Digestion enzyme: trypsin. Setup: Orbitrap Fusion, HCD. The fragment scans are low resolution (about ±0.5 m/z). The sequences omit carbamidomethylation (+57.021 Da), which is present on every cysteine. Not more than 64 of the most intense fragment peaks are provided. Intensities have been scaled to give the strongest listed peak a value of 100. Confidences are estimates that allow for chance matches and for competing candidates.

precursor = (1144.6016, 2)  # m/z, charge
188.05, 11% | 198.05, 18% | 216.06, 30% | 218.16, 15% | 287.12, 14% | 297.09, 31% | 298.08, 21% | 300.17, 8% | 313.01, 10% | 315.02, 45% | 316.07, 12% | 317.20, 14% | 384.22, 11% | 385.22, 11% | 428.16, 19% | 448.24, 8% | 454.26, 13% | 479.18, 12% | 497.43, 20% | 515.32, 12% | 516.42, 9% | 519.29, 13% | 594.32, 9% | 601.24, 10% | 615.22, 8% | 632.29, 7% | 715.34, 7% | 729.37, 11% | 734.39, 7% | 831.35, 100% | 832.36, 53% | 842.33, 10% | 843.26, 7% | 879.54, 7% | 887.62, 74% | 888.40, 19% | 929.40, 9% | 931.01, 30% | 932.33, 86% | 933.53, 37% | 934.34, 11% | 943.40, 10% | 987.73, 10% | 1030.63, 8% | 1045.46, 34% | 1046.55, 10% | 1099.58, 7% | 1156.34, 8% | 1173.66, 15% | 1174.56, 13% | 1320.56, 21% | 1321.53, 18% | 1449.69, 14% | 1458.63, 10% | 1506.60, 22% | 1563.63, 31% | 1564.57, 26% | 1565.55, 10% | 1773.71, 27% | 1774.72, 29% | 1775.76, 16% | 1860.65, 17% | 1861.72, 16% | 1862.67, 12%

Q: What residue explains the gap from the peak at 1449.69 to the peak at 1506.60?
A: Gap 56.91: glycine (G), residue mass 57.02.

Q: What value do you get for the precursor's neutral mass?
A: From (m/z − 1.00728) × 2 we get 2287.189 Da.

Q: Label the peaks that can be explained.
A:
y(2): 218.16
y(3): 317.20
y(4): 448.24
y(5): 519.29
y(7): 734.39
y(8): 831.35
y(9): 932.33
y(10): 1045.46
y(11): 1173.66
y(12): 1320.56
y(13): 1449.69
y(14): 1506.60
y(15): 1563.63
y(17): 1773.71
y(17)^2: 887.62
y(18)^2: 931.01
y(19)^2: 987.73
b(2): 216.06
b(3): 315.02
b(4): 428.16
b(5): 515.32
y(11)-NH3: 1156.34
b(2)-H2O: 198.05
b(3)-H2O: 297.09
b(6)-H2O: 594.32
a(2): 188.05
a(3): 287.12
y(8)+i: 832.36
y(9)+i: 933.53
y(10)+i: 1046.55
y(11)+i: 1174.56
y(12)+i: 1321.53
y(15)+i: 1564.57
y(17)+i: 1774.72

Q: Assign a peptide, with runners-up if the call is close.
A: NTVLSPLGGEFQITPSQAMVAK (prob. 0.99)